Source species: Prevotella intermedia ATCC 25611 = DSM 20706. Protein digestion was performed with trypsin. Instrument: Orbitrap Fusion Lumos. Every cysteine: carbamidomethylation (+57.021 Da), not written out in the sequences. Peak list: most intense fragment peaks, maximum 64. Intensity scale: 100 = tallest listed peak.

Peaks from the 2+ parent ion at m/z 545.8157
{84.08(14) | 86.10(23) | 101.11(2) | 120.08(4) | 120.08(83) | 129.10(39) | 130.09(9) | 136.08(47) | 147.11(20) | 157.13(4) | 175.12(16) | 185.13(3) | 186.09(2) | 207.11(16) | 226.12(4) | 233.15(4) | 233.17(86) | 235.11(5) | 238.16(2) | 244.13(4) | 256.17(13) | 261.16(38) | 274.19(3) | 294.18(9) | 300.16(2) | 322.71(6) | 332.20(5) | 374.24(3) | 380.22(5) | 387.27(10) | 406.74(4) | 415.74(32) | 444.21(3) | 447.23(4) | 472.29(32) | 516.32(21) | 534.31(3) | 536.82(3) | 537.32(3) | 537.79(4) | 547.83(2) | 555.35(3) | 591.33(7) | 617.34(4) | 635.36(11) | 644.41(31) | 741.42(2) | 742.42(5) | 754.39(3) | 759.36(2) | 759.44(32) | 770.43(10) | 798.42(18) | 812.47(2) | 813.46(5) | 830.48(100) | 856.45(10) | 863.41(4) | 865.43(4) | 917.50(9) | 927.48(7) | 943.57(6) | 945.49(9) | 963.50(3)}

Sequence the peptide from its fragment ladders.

Precursor: m/z 545.8157; charge: 2+; neutral mass: 1089.617 Da.

In the y series, reading runs from the C-terminus and begins at water plus a proton (19.018):
y1 175.12: +156.10 = R
y2 274.19: +99.07 = V
y3 387.27: +113.08 = L/I
y4 516.32: +129.05 = E
y5 644.41: +128.09 = K
y6 759.44: +115.03 = D
y7 830.48: +71.04 = A
y8 943.57: +113.09 = L/I
MH+ exceeds the last y ion by 147.05, corresponding to F

From the N-terminus, the b series, with one proton (1.007) as its origin:
b2 261.16: +260.15 = a gap (could be F + L/I, in either order)
b3 332.20: +71.04 = A
b4 447.23: +115.03 = D

FLADKELVR is the matched peptide, and its calculated mass is 1089.618 Da. The mass differences alone cannot distinguish L from I.

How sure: 0.99
Identified fragments: y1 (175.12), y2 (274.19), y3 (387.27), y4 (516.32), y5 (644.41), y5²⁺ (322.71), y6 (759.44), y6²⁺ (380.22), y7 (830.48), y7²⁺ (415.74), y8 (943.57), y8²⁺ (472.29), b2 (261.16), b3 (332.20), b4 (447.23), y6-NH3 (742.42), y7-H2O (812.47), y7-NH3 (813.46), y7-H2O²⁺ (406.74), a2 (233.17), precursor-H2O²⁺ (536.82), int(LA-CO) (157.13), int(LA) (185.13), int(DK) (244.13), int(LAD) (300.16), int(ADKE) (444.21), K-NH3 immonium (84.08), L/I immonium (86.10), K immonium (101.11), F immonium (120.08), precursor-H2O²⁺ M+1 (537.32)
Likely co-fragmented peptide: RTLYTYFK (2+, m/z 546.30): y1 (147.11), y2 (294.18), b4 (534.31), b5 (635.36), b6 (798.42), b7 (945.49)